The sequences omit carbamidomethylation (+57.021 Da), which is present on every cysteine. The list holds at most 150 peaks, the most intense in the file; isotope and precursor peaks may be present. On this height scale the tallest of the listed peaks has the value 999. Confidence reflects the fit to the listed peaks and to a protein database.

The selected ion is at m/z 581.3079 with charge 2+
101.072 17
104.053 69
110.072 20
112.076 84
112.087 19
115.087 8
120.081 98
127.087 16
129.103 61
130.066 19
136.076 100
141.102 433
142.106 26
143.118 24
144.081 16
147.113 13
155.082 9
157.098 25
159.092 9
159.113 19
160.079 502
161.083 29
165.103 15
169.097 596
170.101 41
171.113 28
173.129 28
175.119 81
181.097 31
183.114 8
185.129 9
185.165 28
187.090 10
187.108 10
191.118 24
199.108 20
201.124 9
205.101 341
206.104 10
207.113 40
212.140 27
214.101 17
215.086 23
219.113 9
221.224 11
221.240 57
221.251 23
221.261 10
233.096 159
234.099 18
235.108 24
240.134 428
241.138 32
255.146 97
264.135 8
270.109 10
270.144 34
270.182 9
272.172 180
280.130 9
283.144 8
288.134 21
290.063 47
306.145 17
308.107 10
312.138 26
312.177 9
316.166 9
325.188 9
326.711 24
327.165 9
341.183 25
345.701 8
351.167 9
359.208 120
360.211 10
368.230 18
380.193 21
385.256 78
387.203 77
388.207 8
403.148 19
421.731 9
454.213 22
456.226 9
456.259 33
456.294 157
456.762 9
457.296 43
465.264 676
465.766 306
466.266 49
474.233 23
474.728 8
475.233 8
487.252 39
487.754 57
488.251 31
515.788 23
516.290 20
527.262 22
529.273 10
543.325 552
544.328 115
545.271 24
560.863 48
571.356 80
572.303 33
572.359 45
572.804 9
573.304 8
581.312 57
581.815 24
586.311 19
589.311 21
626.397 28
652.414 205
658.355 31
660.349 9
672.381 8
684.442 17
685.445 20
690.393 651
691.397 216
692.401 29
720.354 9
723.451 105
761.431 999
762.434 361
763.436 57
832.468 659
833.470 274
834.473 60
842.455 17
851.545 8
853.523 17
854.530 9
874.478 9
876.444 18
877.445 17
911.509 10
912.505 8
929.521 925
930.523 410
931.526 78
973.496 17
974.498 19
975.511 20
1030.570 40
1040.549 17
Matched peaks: 175.119 y1 +R, 272.172 y2 +P, 385.256 y3 +L, 456.294 y4 +A, 543.325 y5 +S, 690.393 y6 +F, 345.701 y6^2, 761.431 y7 +A, 832.468 y8 +A, 929.521 y9 +P, 465.264 y9^2, 1030.570 y10 +T, 515.788 y10^2, 233.096 b2 +MT, 255.146 y2-NH3, 368.230 y3-NH3, 672.381 y6-H2O, 911.509 y9-H2O, 456.259 y9-H2O^2, 215.086 b2-H2O, 312.138 b3-H2O, 454.213 b5-H2O, 205.101 a2, 572.303 parent-H2O^2, 581.312 parent^2, 141.102 int(PA-CO), 169.097 int(PA), 171.113 int(TP-CO), 181.097 int(TP-H2O), 185.129 int(AL), 191.118 int(AF-CO), 199.108 int(TP), 207.113 int(FS-CO), 219.113 int(AF), 235.108 int(FS), 240.134 int(PAA), 270.144 int(TPA), 288.134 int(AFS-H2O), 306.145 int(AFS), 341.183 int(TPAA), 387.203 int(PAAF), 474.233 int(PAAFS), 545.271 int(PAAFSA), 104.053 M immonium, 112.087 R-NH3 immonium, 120.081 F immonium, 142.106 int(PA-CO)+i, 170.101 int(PA)+i, 206.104 a2+i, 234.099 b2+i, 241.138 int(PAA)+i, 388.207 int(PAAF)+i, 456.762 y9-H2O^2+i, 457.296 y4+i, 465.766 y9^2+i, 466.266 y9^2+2i, 475.233 int(PAAFS)+i, 516.290 y10^2+i, 544.328 y5+i, 572.804 parent-H2O^2+i, 573.304 parent-H2O^2+2i, 581.815 parent^2+i, 691.397 y6+i, 692.401 y6+2i, 762.434 y7+i, 763.436 y7+2i, 833.470 y8+i, 834.473 y8+2i, 912.505 y9-H2O+i, 930.523 y9+i, 931.526 y9+2i
Best candidate: MTPAAFSALPR
Assignment confidence: 0.99
Close rivals: none found
Elemental formula: C52H84N14O14S | Calculated monoisotopic mass: 1160.6012 Da | Error: +0.0 ppm | Explained intensity: 80% | Backbone bonds with an ion: 10 of 10 | Order taken from the database: none

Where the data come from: The sample was prepared from Homo sapiens. Experimental condition: material: kidney tissue; method: LC-MS/MS, Q Exactive HF. MS2 fragmentation method: HCD.